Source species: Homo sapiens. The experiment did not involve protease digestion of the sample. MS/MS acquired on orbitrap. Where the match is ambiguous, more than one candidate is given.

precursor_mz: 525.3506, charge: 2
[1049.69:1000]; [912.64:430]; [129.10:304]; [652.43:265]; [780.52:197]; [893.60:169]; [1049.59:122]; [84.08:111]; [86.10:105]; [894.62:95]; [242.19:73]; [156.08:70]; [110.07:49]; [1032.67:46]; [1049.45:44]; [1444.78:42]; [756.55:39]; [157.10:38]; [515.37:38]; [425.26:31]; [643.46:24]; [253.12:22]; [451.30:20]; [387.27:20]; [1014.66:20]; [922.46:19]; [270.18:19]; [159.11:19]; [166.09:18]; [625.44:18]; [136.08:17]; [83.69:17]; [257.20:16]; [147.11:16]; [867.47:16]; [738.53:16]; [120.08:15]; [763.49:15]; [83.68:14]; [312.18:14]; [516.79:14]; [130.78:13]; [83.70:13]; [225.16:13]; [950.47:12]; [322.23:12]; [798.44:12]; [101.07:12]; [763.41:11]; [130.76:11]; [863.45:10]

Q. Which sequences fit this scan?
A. GVLKKVIRH (confident)

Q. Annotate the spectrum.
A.
ion	m/z
y(1)	156.08
y(2)	312.18
y(3)	425.26
y(5)	652.43
y(6)	780.52
y(7)	893.60
b(2)	157.10
b(3)	270.18
b(6)	625.44
b(7)	738.53
b(8)	894.62
y(6)-NH3	763.49
a(2)	129.10
a(3)	242.19
prec	1049.69
imm(K-NH3)	84.08
imm(L/I)	86.10
imm(H)	110.07

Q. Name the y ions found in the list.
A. y1, y2, y3, y5, y6 and y7.

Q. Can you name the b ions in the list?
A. b2, b3, b6, b7 and b8.

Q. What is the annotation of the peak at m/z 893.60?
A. m/z 893.60 is labelled y(7), which refers to the last 7 residues (LKKVIRH), charge 1+.

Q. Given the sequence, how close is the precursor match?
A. With a calculated m/z of 525.3507, the error comes to -0.3 ppm.